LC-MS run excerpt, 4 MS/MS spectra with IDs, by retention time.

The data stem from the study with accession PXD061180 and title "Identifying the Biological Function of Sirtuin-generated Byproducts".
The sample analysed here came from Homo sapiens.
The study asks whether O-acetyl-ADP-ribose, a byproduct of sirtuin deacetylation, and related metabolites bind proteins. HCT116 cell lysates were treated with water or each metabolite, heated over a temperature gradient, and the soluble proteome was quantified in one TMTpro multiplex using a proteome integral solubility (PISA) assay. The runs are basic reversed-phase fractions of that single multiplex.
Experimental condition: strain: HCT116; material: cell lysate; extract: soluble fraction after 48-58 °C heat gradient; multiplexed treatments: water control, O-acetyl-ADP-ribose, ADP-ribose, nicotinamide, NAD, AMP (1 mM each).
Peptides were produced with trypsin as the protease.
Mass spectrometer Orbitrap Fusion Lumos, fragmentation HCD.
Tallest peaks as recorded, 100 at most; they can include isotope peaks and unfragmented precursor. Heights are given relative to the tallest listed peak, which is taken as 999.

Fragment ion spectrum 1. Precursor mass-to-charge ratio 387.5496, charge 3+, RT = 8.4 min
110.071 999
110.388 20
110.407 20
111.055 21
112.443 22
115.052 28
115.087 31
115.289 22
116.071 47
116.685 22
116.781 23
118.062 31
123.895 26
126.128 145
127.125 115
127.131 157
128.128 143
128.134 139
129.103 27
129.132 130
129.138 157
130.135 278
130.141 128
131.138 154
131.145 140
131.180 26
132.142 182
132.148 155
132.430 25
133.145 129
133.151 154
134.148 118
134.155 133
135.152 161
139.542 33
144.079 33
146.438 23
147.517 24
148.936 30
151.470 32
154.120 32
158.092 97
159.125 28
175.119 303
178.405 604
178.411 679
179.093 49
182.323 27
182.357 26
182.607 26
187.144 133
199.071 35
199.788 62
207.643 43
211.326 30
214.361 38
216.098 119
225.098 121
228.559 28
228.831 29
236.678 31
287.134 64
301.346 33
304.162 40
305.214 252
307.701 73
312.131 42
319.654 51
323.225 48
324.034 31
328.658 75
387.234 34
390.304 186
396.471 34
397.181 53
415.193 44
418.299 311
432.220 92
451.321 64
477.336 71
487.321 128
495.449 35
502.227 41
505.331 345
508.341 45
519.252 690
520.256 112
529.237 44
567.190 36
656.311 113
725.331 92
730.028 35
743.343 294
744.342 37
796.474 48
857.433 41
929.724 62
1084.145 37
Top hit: (+304.21)-LSHSQER
Certainty: secure
Molecular formula: C42[13C]7H82N14[15N]2O16
Intensity explained: 70%
Order not shown by the fragments: none
Peak identities:
immonium H	110.071
y(4)	519.252
b(2)	505.331
b(1)	418.299
y(1)	175.119
y(6)	743.343
reporter	130.135
whole tag	305.214
a(1)	390.304
reporter	132.142
reporter	135.152
reporter	127.131
reporter	129.138
reporter	132.148
reporter	131.138
reporter	133.151
reporter	126.128
reporter	128.128
reporter	131.145
reporter	128.134
reporter	134.155
reporter	129.132
reporter	133.145
b(2)-H2O	487.321
reporter	130.141
SH internal	225.098
SQ internal	216.098
reporter	134.148
reporter	127.125
y(5)	656.311
y(4) 13C	520.256
y(1)-NH3	158.092
y(6)-H2O	725.331
y(3)	432.220
y(5)^2	328.658
a(2)	477.336
y(2)-NH3	287.134
y(5)-H2O^2	319.654
y(3)-NH3	415.193
SHS internal	312.131
y(4)-NH3	502.227
y(2)	304.162
y(6) 13C	744.342

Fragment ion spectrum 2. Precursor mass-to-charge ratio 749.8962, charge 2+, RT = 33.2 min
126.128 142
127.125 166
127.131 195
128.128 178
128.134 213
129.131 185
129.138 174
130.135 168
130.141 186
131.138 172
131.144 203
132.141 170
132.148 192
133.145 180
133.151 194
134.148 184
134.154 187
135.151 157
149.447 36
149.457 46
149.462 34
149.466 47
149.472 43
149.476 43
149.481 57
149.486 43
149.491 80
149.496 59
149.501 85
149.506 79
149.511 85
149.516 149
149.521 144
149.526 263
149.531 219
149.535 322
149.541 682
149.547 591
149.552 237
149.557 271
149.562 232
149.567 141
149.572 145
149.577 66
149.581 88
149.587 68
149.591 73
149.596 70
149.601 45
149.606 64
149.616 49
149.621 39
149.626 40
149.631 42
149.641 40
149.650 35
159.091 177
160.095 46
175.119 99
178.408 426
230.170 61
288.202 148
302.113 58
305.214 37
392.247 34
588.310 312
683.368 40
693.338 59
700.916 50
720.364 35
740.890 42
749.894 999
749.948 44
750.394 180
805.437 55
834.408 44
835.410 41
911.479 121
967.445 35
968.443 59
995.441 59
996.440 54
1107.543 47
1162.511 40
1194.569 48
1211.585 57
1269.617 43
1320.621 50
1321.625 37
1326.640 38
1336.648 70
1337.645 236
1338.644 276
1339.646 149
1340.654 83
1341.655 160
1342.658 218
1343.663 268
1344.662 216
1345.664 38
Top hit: (+304.21)-SGFSLDNGELR
Certainty: probable
Molecular formula: C58[13C]7H104N16[15N]2O22
Intensity explained: 40%
Order not shown by the fragments: G2-S4, L5-D6, N7-E9
Peak identities:
prec^2	749.894
y(5)	588.310
reporter	128.134
reporter	131.144
reporter	127.131
reporter	133.151
reporter	132.148
reporter	134.154
reporter	130.141
reporter	129.131
reporter	134.148
prec^2 13C	750.394
reporter	133.145
reporter	128.128
reporter	129.138
reporter	131.138
reporter	132.141
reporter	130.135
reporter	127.125
reporter	135.151
y(2)	288.202
reporter	126.128
b(6)	911.479
y(1)	175.119
b(9)	1211.585
b(9)-NH3	1194.569
y(10)	1107.543
prec-H2O^2	740.890
b(4)	683.368
whole tag	305.214
b(1)	392.247

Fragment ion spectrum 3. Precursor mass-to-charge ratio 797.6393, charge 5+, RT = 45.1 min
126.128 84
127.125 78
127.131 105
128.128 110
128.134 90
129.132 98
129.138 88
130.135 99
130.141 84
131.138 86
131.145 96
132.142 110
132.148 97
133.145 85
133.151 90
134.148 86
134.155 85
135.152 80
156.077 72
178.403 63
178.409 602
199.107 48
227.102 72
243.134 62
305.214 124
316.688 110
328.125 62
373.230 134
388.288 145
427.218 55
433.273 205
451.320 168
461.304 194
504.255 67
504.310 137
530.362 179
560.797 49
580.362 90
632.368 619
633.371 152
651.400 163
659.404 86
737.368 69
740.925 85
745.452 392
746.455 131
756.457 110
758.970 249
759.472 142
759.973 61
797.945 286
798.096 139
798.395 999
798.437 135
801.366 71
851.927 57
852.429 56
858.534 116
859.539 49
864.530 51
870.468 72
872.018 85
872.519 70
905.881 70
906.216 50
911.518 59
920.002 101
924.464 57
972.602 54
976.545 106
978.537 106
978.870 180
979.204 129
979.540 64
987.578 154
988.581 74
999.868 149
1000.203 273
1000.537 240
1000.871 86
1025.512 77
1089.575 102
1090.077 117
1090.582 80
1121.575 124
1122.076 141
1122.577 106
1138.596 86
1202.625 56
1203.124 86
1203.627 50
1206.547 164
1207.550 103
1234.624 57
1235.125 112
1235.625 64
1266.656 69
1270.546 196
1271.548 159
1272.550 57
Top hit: (+304.21)-QAQILEPK(+304.21)PEPSLEIK(+304.21)PEQDGM(+15.99)EHVGR
Certainty: secure
Molecular formula: C156[13C]21H290N40[15N]6O54S
Intensity explained: 59%
Order not shown by the fragments: P7-K8, P9-E10, P11-I15, P17-D20, G21-R27
Peak identities:
b(3)	632.368
b(4)	745.452
y(21)^3 13C	1000.203
b(8)^2	758.970
y(21)^3 13C2	1000.537
b(1)	433.273
y(11)	1270.546
y(11)-CH4SO	1206.547
y(11) 13C	1271.548
b(6)	987.578
b(3) 13C	633.371
y(21)^3	999.868
b(8)^2 13C	759.472
y(17)^2 13C	1122.076
b(2)	504.310
b(4) 13C	746.455
y(17)^2	1121.575
whole tag	305.214
y(17)-CH4SO^2 13C	1090.077
b(5)	858.534
y(19)^2 13C	1235.125
EPK(+304.21)P internal	756.457
reporter	128.128
reporter	132.142
y(17)^2 13C2	1122.577
reporter	127.131
y(11)-CH4SO 13C	1207.550
y(17)-CH4SO^2	1089.575
reporter	130.135
reporter	129.132
reporter	132.148
reporter	131.145
reporter	128.134
reporter	133.151
reporter	129.138
EPK(+304.21) internal	659.404
reporter	134.148
y(21)^3 13C3	1000.871
y(19)-CH4SO^2 13C	1203.124
reporter	131.138
b(10)^2	872.018
reporter	134.155
reporter	133.145
reporter	130.141
reporter	126.128
reporter	135.152
y(17)-CH4SO^2 13C2	1090.582
reporter	127.125
b(6) 13C	988.581
y(7)	801.366
b(10)^2 13C	872.519
y(7)-CH4SO	737.368
y(19)^2 13C2	1235.625
b(8)^2 13C2	759.973
y(12)^2	851.927
y(11) 13C2	1272.550
y(19)^2	1234.624
y(19)-CH4SO^2	1202.625
y(12)^2 13C	852.429
EPSL internal	427.218
PSLEIK(+304.21) internal	972.602
y(19)-CH4SO^2 13C2	1203.627
b(5) 13C	859.539

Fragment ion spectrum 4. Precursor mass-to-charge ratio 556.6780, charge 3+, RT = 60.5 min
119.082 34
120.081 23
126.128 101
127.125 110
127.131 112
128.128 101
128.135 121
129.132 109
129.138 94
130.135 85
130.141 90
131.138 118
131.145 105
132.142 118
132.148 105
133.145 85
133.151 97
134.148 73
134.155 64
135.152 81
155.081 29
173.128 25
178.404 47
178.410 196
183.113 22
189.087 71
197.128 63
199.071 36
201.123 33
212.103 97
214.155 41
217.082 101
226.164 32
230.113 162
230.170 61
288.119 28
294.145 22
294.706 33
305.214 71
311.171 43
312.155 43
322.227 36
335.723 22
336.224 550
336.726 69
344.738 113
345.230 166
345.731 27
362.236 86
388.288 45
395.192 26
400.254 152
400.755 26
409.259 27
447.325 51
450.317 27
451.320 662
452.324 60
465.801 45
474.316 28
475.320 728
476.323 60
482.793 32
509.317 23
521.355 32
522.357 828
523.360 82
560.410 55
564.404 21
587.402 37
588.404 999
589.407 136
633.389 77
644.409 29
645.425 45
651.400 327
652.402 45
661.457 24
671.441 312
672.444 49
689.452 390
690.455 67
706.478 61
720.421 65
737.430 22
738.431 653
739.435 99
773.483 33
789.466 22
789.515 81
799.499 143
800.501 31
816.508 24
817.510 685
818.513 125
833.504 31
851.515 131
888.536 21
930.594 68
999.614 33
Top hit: (+304.21)-GLLTQLSEAK(+304.21)
Certainty: secure
Molecular formula: C62[13C]14H132N14[15N]4O22
Intensity explained: 80%
Order not shown by the fragments: none
Peak identities:
b(3)	588.404
y(2)	522.357
b(2)	475.320
b(5)	817.510
y(1)	451.320
y(4)	738.431
b(4)	689.452
y(3)	651.400
b(4)-H2O	671.441
TQ internal	230.113
b(5)-H2O	799.499
b(3) 13C	589.407
y(5)	851.515
b(5) 13C	818.513
reporter	128.135
reporter	131.138
reporter	132.142
reporter	127.131
reporter	127.125
reporter	129.132
reporter	131.145
reporter	132.148
SE internal	217.082
reporter	126.128
reporter	128.128
y(4) 13C	739.435
TQ-H2O internal	212.103
reporter	133.151
reporter	129.138
reporter	130.141
b(1)	362.236
reporter	133.145
reporter	130.135
y(2) 13C	523.360
a(5)	789.515
reporter	135.152
y(3)-H2O	633.389
reporter	134.148
whole tag	305.214
SE-CO internal	189.087
b(6)	930.594
b(4) 13C	690.455
y(4)-H2O	720.421
reporter	134.155
b(2) 13C	476.323
y(1) 13C	452.324
a(3)	560.410
a(2)	447.325
b(4)-H2O 13C	672.444
y(3) 13C	652.402
SE-H2O internal	199.071
LS internal	201.123
b(7)-H2O	999.614
y(1)^2	226.164
b(5)-H2O 13C	800.501
y(5)-H2O	833.504
SEA internal	288.119
LS-CO internal	173.128
a(4)	661.457
LS-H2O internal	183.113